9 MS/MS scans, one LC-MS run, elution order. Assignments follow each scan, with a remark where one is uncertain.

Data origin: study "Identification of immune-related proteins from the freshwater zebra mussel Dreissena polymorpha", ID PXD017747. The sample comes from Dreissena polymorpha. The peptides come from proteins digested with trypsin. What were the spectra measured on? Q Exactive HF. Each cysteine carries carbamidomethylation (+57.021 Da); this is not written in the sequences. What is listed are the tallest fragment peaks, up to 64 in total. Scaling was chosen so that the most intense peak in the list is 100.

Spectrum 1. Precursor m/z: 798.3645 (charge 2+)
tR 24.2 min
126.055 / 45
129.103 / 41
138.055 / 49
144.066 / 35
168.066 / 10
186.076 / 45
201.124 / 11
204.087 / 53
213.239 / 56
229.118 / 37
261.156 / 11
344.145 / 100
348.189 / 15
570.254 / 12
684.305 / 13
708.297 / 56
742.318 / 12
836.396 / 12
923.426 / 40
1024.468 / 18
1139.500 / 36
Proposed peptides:
* LDDLDTSKGE(me)CSGGK [good]
Molecular formula: C63H106N18O28S | Species: Dreissena polymorpha
Labelled peaks:
m/z 261.156: y3
m/z 348.189: y4
m/z 708.297: y7
m/z 836.396: y8
m/z 923.426: y9
m/z 1024.468: y10
m/z 1139.500: y11
m/z 570.254: y11++
m/z 684.305: y13++
m/z 229.118: b2
m/z 344.145: b3
m/z 129.103: y1-H2O
m/z 201.124: a2

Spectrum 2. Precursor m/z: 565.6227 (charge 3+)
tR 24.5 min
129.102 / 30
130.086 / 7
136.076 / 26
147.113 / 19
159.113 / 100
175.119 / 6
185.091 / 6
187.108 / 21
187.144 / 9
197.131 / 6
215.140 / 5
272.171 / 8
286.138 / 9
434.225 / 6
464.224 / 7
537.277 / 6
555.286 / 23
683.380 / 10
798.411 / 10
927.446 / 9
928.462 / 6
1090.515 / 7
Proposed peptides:
* SVITTTYEDKPSSHK with an M+2 precursor [firm]
Molecular formula: C73H117N19O27 | Species: Dreissena polymorpha
Labelled peaks:
m/z 147.113: y1
m/z 555.286: y5
m/z 683.380: y6
m/z 798.411: y7
m/z 927.446: y8
m/z 464.224: y8++
m/z 1090.515: y9
m/z 187.108: b2
m/z 129.102: y1-H2O
m/z 130.086: y1-NH3
m/z 537.277: y5-H2O
m/z 159.113: a2
m/z 185.091: int PS
m/z 187.144: int IT-CO
m/z 215.140: int IT
m/z 136.076: imm. Y

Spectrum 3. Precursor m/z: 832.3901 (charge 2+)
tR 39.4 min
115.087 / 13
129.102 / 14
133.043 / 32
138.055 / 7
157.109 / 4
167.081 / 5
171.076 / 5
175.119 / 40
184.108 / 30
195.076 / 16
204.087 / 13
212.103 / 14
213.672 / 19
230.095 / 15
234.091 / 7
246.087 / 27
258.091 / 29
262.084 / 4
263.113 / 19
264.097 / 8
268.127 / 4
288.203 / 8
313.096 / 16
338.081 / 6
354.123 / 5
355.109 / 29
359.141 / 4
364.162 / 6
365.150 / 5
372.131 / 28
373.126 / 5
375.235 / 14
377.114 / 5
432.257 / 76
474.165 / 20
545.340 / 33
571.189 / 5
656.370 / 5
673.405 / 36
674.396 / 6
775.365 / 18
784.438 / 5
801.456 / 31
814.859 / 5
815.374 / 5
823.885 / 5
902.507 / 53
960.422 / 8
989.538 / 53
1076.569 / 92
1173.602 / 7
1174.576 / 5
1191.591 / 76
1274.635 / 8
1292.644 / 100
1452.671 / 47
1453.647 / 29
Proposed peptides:
* NPCTDSSTQQLGSIR [firm]
Molecular formula: C65H110N22O27S | Species: Dreissena polymorpha
Labelled peaks:
m/z 175.119: y1
m/z 288.203: y2
m/z 375.235: y3
m/z 432.257: y4
m/z 545.340: y5
m/z 673.405: y6
m/z 801.456: y7
m/z 902.507: y8
m/z 989.538: y9
m/z 1076.569: y10
m/z 1191.591: y11
m/z 1292.644: y12
m/z 1452.671: y13
m/z 775.365: y14++
m/z 212.103: b2
m/z 372.131: b3
m/z 157.109: y1-H2O
m/z 656.370: y6-NH3
m/z 784.438: y7-NH3
m/z 1174.576: y11-NH3
m/z 1274.635: y12-H2O
m/z 195.076: b2-NH3
m/z 354.123: b3-H2O
m/z 355.109: b3-NH3
m/z 184.108: a2
m/z 230.095: int PC-CO
m/z 234.091: int CT-CO
m/z 258.091: int PC
m/z 262.084: int CT
m/z 359.141: int PCT
m/z 377.114: int CTD
m/z 474.165: int PCTD
m/z 133.043: imm. C(cam)

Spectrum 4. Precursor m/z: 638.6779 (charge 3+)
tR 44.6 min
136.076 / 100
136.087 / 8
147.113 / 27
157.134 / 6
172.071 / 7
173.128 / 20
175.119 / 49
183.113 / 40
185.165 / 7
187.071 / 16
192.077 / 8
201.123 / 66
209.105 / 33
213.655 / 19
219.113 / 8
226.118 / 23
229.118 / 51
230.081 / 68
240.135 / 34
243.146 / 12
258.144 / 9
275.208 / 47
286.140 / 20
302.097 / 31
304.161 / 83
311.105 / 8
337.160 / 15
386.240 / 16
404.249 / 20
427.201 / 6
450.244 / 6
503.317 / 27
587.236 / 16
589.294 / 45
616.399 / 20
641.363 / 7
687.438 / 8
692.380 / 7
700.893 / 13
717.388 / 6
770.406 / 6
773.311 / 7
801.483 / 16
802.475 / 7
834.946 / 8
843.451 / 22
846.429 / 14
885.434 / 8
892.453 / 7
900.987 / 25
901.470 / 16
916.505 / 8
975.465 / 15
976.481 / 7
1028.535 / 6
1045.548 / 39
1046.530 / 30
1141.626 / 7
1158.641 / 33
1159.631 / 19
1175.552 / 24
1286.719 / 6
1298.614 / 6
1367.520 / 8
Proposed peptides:
* LDGEVNKLEDNALVEKK [fair]
Labelled peaks:
m/z 147.113: y1
m/z 275.208: y2
m/z 404.249: y3
m/z 503.317: y4
m/z 616.399: y5
m/z 687.438: y6
m/z 801.483: y7
m/z 916.505: y8
m/z 1045.548: y9
m/z 1158.641: y10
m/z 1286.719: y11
m/z 700.893: y12++
m/z 843.451: y15++
m/z 229.118: b2
m/z 286.140: b3
m/z 1298.614: b12
m/z 386.240: y3-H2O
m/z 450.244: y8-NH3++
m/z 1028.535: y9-NH3
m/z 1141.626: y10-NH3
m/z 692.380: y12-NH3++
m/z 834.946: y15-NH3++
m/z 892.453: y16-NH3++
m/z 201.123: a2
m/z 258.144: a3
m/z 302.097: int DGE

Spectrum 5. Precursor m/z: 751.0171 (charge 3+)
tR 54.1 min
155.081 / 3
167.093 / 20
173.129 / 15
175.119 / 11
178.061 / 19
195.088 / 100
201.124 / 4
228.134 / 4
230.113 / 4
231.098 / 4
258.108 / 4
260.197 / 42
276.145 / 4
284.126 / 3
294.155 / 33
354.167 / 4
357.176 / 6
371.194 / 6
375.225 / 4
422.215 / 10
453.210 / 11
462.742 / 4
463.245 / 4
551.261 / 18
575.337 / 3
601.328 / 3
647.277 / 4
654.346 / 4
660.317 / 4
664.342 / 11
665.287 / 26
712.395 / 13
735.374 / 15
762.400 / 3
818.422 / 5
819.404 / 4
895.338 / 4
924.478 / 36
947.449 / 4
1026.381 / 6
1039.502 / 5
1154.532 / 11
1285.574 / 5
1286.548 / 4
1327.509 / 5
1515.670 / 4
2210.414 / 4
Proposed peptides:
* GHVQELATEMDDPDHSLDIK with an M+1 precursor [firm]
Molecular formula: C94H148N26O36S | Species: Dreissena polymorpha
Labelled peaks:
m/z 260.197: y2
m/z 375.225: y3
m/z 575.337: y5
m/z 712.395: y6
m/z 924.478: y8
m/z 462.742: y8++
m/z 1039.502: y9
m/z 1154.532: y10
m/z 1285.574: y11
m/z 1515.670: y13
m/z 195.088: b2
m/z 294.155: b3
m/z 422.215: b4
m/z 551.261: b5
m/z 664.342: b6
m/z 735.374: b7
m/z 276.145: b3-H2O
m/z 818.422: b8-H2O
m/z 819.404: b8-NH3
m/z 947.449: b9-H2O
m/z 167.093: a2
m/z 173.129: int SL-CO
m/z 201.124: int SL
m/z 228.134: int VQ
m/z 230.113: int QE-CO
m/z 231.098: int TE
m/z 258.108: int QE
m/z 357.176: int VQE
m/z 371.194: int QEL
m/z 453.210: int DHSL
m/z 665.287: int PDHSLD
m/z 463.245: y8++ isotope

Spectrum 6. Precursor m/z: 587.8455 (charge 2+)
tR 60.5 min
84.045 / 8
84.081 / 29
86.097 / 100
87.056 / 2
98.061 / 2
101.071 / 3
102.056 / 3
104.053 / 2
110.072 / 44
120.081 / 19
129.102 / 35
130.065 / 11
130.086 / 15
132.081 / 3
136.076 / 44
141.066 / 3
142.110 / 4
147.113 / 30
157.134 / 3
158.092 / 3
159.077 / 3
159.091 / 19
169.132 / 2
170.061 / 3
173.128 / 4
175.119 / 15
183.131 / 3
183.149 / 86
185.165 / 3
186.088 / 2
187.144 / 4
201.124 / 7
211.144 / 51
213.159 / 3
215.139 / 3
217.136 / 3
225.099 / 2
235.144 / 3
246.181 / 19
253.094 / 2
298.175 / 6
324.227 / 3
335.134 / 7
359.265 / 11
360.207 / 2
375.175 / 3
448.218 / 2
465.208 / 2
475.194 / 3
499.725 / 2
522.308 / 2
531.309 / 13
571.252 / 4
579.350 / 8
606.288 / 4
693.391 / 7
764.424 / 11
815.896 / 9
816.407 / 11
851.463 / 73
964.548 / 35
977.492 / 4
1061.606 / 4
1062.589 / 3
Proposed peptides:
* LPLSANGYLVK [fair]
Labelled peaks:
m/z 147.113: y1
m/z 246.181: y2
m/z 359.265: y3
m/z 579.350: y5
m/z 693.391: y6
m/z 764.424: y7
m/z 851.463: y8
m/z 964.548: y9
m/z 1061.606: y10
m/z 531.309: y10++
m/z 211.144: b2
m/z 324.227: b3
m/z 129.102: y1-H2O
m/z 130.086: y1-NH3
m/z 183.149: a2
m/z 141.066: int SA-H2O
m/z 158.092: int AN-CO
m/z 159.077: int SA
m/z 173.128: int LS-CO
m/z 185.165: int LV-CO
m/z 186.088: int AN
m/z 201.124: int LS
m/z 213.159: int LV
m/z 298.175: int PLS
m/z 335.134: int NGY
m/z 448.218: int NGYL
m/z 84.081: imm. K-NH3
m/z 86.097: imm. L/I
m/z 87.056: imm. N
m/z 136.076: imm. Y

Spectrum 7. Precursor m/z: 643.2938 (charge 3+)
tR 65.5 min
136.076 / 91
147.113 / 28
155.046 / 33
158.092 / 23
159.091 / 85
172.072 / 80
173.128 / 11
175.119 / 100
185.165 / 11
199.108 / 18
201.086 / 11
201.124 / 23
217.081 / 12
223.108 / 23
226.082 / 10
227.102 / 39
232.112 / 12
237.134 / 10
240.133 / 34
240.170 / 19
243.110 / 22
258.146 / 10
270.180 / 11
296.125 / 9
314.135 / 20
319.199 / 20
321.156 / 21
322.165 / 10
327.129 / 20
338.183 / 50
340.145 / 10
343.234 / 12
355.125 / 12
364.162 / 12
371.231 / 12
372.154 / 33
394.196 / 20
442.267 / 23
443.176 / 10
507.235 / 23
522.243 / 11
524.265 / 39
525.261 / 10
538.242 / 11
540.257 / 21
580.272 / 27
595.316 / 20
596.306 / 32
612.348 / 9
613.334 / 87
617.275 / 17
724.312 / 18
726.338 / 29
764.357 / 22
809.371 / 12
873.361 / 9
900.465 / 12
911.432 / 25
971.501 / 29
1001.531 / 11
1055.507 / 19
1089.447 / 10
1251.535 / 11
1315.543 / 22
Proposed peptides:
* GNAEKIPESEM(ox)W(ox)WYR [tentative]
* GNAEKIPESEM(ox)WW(ox)YR [speculative]
Positional isomers that this scan does not fully resolve.
Labelled peaks for the leading candidate:
m/z 175.119: y1
m/z 338.183: y2
m/z 524.265: y3
m/z 726.338: y4
m/z 873.361: y5
m/z 1089.447: y7
m/z 1315.543: y9
m/z 172.072: b2
m/z 243.110: b3
m/z 372.154: b4
m/z 613.334: b6
m/z 1055.507: b10
m/z 158.092: y1-NH3
m/z 321.156: y2-NH3
m/z 507.235: y3-NH3
m/z 809.371: y5-CH4SO
m/z 155.046: b2-NH3
m/z 226.082: b3-NH3
m/z 355.125: b4-NH3
m/z 595.316: b6-H2O
m/z 596.306: b6-NH3
m/z 199.108: int PE-CO
m/z 201.086: int AE
m/z 217.081: int ES
m/z 227.102: int PE
m/z 240.133: int EK-H2O
m/z 258.146: int EK
m/z 296.125: int PES-H2O
m/z 314.135: int PES
m/z 371.231: int EKI
m/z 442.267: int AEKI
m/z 443.176: int PESE
m/z 136.076: imm. Y
m/z 159.091: imm. W

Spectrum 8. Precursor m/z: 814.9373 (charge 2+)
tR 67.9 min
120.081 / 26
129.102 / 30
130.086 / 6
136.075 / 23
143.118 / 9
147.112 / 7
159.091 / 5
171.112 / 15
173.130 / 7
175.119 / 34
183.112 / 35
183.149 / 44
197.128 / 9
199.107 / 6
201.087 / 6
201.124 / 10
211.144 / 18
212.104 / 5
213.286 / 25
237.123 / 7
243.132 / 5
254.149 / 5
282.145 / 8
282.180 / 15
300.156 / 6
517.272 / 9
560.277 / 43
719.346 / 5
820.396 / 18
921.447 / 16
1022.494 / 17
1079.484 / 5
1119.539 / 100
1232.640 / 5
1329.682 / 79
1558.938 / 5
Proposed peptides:
* VTVPLPTTTW(ox)GPSTR [fair]
Labelled peaks:
m/z 175.119: y1
m/z 517.272: y5
m/z 719.346: y6
m/z 820.396: y7
m/z 921.447: y8
m/z 1022.494: y9
m/z 1119.539: y10
m/z 560.277: y10++
m/z 1232.640: y11
m/z 1329.682: y12
m/z 201.124: b2
m/z 183.112: b2-H2O
m/z 282.180: b3-H2O
m/z 173.130: a2
m/z 171.112: int PT-CO
m/z 183.149: int PL-CO
m/z 197.128: int VP
m/z 199.107: int PT
m/z 211.144: int PL
m/z 282.145: int PTT-H2O
m/z 300.156: int PTT
m/z 159.091: imm. W

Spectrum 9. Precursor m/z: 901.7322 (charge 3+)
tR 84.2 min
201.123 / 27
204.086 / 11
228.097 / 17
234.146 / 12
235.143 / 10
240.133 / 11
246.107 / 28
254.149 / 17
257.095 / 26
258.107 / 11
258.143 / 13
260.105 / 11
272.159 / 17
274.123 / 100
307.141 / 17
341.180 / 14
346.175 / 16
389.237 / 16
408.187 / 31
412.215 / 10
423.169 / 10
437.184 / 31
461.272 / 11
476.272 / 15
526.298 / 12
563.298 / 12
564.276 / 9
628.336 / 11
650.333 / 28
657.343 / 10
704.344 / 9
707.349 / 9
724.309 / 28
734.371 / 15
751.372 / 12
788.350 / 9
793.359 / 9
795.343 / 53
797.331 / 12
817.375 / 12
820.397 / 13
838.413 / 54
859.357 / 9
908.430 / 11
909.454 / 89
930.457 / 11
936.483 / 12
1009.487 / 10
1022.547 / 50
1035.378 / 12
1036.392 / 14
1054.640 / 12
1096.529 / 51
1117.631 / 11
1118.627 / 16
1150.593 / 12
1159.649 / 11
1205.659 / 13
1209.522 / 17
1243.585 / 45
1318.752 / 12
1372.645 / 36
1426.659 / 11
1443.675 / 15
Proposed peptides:
* FPPAIMCLSDGTW(ox)DGEIACGVTCK with an M+2 precursor [good]
Molecular formula: C115H177N29O38S4 | Species: Dreissena polymorpha
Labelled peaks:
m/z 307.141: y2
m/z 408.187: y3
m/z 564.276: y5
m/z 724.309: y6
m/z 795.343: y7
m/z 908.430: y8
m/z 1209.522: y11
m/z 526.298: b5
m/z 657.343: b6
m/z 817.375: b7
m/z 930.457: b8